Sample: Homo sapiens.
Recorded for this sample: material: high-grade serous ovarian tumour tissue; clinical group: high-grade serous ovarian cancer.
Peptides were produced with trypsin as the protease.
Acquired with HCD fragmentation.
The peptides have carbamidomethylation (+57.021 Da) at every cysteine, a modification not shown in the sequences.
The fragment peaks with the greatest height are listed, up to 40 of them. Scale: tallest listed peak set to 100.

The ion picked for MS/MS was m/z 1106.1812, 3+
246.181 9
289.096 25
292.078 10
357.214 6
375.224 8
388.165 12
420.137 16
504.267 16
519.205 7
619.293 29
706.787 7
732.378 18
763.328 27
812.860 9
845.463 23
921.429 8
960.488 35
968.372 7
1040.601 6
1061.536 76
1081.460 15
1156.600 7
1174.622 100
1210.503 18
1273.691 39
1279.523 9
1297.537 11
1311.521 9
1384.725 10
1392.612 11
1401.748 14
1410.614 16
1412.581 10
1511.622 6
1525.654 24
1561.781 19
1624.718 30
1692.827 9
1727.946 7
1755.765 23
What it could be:
#1 ITN(deam)DCPEHLESIDVMCQVLTDLIDEEVK - high
Chemical formula: C139H226N34O53S3; Source protein: Lysophospholipase-like protein 1 (LYPLAL1, Q5VWZ2); Residues: 83-110; Protein's organism: Homo sapiens; Order not fixed by the main ion series: I1-H8, V27-K28
Annotation:
y10	1174.622
y9	1061.536
y11	1273.691
y8	960.488
b14	1624.718
y5	619.293
b13(2+)	763.328
internal CQ	289.096
b13	1525.654
b15	1755.765
y7	845.463
y13	1561.781
y6	732.378
b10	1210.503
y4	504.267
internal MCQ	420.137
b12	1410.614
b9	1081.460
y12	1401.748
internal CQV	388.165
b12-H2O	1392.612
b11	1297.537
y12-NH3	1384.725
internal MC	292.078
b14(2+)	812.860
y2	246.181
y14	1692.827
b11-H2O	1279.523
y3	375.224
b8	968.372
y10-H2O	1156.600
internal VMCQ	519.205
y3-H2O	357.214